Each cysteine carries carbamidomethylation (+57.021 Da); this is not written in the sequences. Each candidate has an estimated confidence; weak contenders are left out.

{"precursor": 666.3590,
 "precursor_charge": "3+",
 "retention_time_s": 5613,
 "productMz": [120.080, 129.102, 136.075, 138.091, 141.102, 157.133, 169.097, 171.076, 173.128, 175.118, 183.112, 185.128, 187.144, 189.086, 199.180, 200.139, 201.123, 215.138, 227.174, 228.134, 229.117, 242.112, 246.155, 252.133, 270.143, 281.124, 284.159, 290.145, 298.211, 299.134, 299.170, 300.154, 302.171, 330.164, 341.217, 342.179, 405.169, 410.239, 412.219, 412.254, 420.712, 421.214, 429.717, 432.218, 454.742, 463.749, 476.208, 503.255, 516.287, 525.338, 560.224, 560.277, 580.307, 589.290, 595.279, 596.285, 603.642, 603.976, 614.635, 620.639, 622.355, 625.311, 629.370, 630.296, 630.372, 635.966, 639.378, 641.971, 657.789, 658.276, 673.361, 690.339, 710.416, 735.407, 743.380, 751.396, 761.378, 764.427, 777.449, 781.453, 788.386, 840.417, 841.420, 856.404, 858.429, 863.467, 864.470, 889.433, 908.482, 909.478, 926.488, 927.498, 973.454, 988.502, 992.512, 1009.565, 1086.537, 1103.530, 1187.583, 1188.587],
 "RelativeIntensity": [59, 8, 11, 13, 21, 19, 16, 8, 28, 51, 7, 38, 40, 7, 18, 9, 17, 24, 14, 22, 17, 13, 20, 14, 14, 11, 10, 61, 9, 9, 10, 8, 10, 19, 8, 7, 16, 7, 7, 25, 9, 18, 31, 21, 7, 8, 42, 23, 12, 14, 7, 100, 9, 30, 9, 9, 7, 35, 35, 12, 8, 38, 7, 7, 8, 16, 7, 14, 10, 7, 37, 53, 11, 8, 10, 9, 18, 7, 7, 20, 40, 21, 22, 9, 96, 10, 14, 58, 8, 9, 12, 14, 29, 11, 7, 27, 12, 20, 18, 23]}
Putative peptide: ILNGGLAAALDVTDLGAGEAR - 99%
Modifications: none
Share of listed intensity explained: 30%
Protein match: Putative anaerobic ribonucleoside-triphosphate reductase (NVIE_020280, A0A060HM85)
Location: 641-661
Neutral mass: 1996.055 Da
Order not shown by the fragments: G4-A7, G18-E19
Assignments:
- 175.118: y1
- 199.180: a2
- 227.174: b2
- 228.134: int GGL
- 246.155: y2
- 252.133: y5^2
- 299.170: int GGLA
- 300.154: int ALD
- 330.164: int TDL
- 341.217: b3
- 342.179: int LNGG
- 432.218: y4
- 503.255: y5
- 560.277: y6
- 622.355: b7-NH3
- 639.378: b7
- 673.361: y7
- 710.416: b8
- 764.427: b9-NH3
- 781.453: b9
- 788.386: y8
- 889.433: y9
- 988.502: y10
- 1009.565: b11
- 1103.530: y11
Further peaks fit a co-eluting peptide: IAINLGSSSTVGATSITLDPATIADDR, charge 4, m/z 665.60; its peaks: b2 185.128, y2 290.145, b3 298.211, y3 405.169, b4 412.254, y4 476.208, b5 525.338, y5 589.290, y6 690.339, y7 761.378, y8 858.429, y9 973.454, y10 1086.537, y11 1187.583

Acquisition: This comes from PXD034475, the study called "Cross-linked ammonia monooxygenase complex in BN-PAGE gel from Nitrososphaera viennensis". This sample is of Nitrososphaera viennensis EN76 origin. The proteins underwent trypsin digestion. Spectra were recorded on Q Exactive HF using HCD fragmentation.